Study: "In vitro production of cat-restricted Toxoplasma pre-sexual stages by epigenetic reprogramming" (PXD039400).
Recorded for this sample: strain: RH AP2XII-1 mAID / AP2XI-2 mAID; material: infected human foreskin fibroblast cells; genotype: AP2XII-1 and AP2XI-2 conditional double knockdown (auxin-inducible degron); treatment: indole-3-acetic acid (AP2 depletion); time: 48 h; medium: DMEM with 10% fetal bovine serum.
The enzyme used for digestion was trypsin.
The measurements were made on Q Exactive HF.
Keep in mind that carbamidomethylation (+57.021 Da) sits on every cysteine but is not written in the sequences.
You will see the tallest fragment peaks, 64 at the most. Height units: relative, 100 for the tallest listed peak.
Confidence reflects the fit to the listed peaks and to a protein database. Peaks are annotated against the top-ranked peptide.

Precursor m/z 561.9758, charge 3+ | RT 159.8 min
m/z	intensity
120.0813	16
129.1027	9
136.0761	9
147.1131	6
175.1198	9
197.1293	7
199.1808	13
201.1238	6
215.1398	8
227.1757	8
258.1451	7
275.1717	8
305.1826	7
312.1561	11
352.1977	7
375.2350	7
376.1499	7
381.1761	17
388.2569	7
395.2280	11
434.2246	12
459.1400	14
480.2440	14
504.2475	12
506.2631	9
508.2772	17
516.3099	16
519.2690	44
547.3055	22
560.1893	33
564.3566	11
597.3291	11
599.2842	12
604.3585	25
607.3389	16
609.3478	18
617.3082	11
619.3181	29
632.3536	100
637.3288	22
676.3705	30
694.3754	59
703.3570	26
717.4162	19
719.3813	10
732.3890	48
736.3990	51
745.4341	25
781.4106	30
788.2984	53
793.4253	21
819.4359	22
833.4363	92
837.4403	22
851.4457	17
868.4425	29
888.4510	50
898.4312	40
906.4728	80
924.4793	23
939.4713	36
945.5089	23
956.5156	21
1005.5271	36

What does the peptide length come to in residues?
Residues: 16.

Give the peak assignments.
y1 +K at 147.11; y3 +AS at 305.18; y4 +E at 434.22; y5 +L at 547.31; y6 +F at 694.38; y7 +S at 781.41; y8 +S at 868.44; y9 +A at 939.47; b5 at 519.27; b6 +L at 632.35; b7 +I at 745.43; y6-H2O at 676.37; a2 at 129.10; a6 at 604.36; imm F at 120.08

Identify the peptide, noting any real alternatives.
GVHPQLIASSFLEASK
Reliability: 99%
Other contenders: none close